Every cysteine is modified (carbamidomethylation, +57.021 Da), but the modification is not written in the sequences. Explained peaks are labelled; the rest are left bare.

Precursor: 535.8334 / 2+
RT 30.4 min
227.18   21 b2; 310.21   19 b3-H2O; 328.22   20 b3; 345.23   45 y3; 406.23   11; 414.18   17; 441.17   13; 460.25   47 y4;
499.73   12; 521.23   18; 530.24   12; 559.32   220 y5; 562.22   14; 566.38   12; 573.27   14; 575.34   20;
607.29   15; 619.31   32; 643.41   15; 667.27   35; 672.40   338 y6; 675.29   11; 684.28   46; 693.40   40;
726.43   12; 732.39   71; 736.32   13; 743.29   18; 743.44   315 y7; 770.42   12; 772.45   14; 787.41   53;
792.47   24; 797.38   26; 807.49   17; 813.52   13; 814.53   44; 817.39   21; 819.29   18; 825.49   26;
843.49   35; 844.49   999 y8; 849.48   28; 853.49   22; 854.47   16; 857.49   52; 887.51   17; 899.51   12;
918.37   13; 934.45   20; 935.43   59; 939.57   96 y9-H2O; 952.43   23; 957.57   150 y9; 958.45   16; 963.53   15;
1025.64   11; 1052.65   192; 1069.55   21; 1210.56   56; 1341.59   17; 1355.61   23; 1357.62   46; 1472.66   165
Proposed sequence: ILTAIVDGIR
Match confidence: 0.99
Formula: C48H87N13O14; Error: +2.5 ppm; Bonds covered: 7 of 9; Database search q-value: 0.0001; Precursor neutral mass: 1069.652 Da; Residues whose order the peaks leave open: G8-R10

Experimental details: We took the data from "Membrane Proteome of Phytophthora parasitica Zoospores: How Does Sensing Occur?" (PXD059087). Source species: Phytophthora nicotianae. Recorded for this sample: material: zoospore flagella membrane fraction; time: zoospore stage; medium: V8 liquid medium, then 2% water agar for 7 days, zoospores released in water; extract: membrane-enriched (Mem-PER), SDS-PAGE gel band in-gel tryptic digest. The peptides come from proteins digested with trypsin. Instrument = timsTOF Pro.